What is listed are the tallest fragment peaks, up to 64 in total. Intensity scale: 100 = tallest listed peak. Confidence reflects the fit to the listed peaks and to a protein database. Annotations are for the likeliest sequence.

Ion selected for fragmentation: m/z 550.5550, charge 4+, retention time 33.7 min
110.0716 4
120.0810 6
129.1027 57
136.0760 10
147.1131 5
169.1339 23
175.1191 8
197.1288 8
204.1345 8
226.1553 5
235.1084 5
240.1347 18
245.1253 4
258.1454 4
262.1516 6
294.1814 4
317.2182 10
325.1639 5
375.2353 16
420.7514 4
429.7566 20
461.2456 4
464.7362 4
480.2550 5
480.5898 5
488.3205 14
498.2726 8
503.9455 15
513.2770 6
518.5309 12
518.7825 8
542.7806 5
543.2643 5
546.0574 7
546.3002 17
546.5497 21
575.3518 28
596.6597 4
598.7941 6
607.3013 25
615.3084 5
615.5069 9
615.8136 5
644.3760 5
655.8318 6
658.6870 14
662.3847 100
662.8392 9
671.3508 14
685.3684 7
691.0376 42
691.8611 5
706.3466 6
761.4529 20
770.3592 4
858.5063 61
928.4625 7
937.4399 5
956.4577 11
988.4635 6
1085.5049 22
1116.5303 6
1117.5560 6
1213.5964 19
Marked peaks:
y(1) 175.1191
y(2) 262.1516
y(3) 375.2353
y(4) 488.3205
y(5) 575.3518
y(6) 662.3847
y(7) 761.4529
y(8) 858.5063
y(8)(2+) 429.7566
y(16)(3+) 596.6597
y(17)(3+) 658.6870
y(18)(3+) 691.0376
y(18)(4+) 518.5309
b(2) 226.1553
b(9)(2+) 542.7806
b(10) 1213.5964
b(10)(2+) 607.3013
b(11)(2+) 671.3508
b(12)(3+) 480.2550
b(13)(3+) 513.2770
y(2)-NH3 245.1253
y(6)-H2O 644.3760
y(8)-H2O(2+) 420.7514
b(10)-NH3(2+) 598.7941
b(11)-NH3(2+) 662.8392
prec-NH3(4+) 546.3002
internal PV-CO 169.1339
internal PV 197.1288
internal EK-H2O 240.1347
internal EK 258.1454
internal PWERSN 770.3592
b(12)(3+) M+1 480.5898
y(18)(4+) M+1 518.7825
prec-NH3(4+) M+1 546.5497
Top hit: KPWERSNSVEKPVSSILSR, probability 0.99
Precursor error: +4.6 ppm; Explained intensity: 68%; Bond coverage: 13 of 18; Species: Homo sapiens; Observed mass: 2198.191 Da; Order taken from the database: E4-V9

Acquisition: Sample origin: Homo sapiens. enzyme=trypsin. Precursors were fragmented using HCD.